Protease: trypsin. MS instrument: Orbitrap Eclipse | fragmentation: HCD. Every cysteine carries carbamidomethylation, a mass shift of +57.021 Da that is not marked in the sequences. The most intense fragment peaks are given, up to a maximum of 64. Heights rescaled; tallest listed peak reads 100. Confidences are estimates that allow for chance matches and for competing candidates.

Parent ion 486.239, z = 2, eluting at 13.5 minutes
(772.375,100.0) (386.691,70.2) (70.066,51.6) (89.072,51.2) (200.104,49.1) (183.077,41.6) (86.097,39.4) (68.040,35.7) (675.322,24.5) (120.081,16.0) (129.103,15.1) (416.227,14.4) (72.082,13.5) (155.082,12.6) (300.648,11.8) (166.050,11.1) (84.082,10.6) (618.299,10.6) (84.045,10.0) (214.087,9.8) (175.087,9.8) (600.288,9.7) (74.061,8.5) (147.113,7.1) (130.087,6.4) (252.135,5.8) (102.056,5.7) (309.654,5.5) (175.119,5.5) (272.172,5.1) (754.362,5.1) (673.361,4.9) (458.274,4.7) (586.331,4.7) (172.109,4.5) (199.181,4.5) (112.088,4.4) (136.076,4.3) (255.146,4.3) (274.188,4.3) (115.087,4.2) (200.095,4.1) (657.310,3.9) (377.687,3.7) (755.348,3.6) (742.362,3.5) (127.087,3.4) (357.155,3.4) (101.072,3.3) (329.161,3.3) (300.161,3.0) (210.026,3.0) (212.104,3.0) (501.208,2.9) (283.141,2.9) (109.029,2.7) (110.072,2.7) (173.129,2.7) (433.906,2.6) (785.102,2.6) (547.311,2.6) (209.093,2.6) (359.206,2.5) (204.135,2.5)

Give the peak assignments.
772.375: y7
386.691: y7^2
70.066: imm. P
200.104: b2
183.077: b2-NH3
675.322: y6
416.227: y4
155.082: internal PG
300.648: y5-H2O^2
618.299: y5
84.045: imm. Q-NH3
600.288: y5-H2O
309.654: y5^2
175.119: y1
272.172: y2
754.362: y7-H2O
172.109: a2
112.088: imm. R-NH3
255.146: y2-NH3
657.310: y6-H2O
377.687: y7-H2O^2
755.348: y7-NH3
127.087: internal PG-CO
357.155: internal PGW(+15.99)
101.072: imm. Q
329.161: y6-H2O^2
501.208: internal PGW(+15.99)GS
283.141: internal QPG
359.206: y3

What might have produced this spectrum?
AQPGW(+15.99)GSPR
Conf.: 90%

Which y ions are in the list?
y1, y2, y3, y4, y5, y6 and y7.

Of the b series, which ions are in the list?
b2.

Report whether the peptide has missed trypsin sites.
Zero.

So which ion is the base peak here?
The peak at m/z 772.375 is the ion y7, which here means the last 7 residues (PGWGSPR), charge 1+.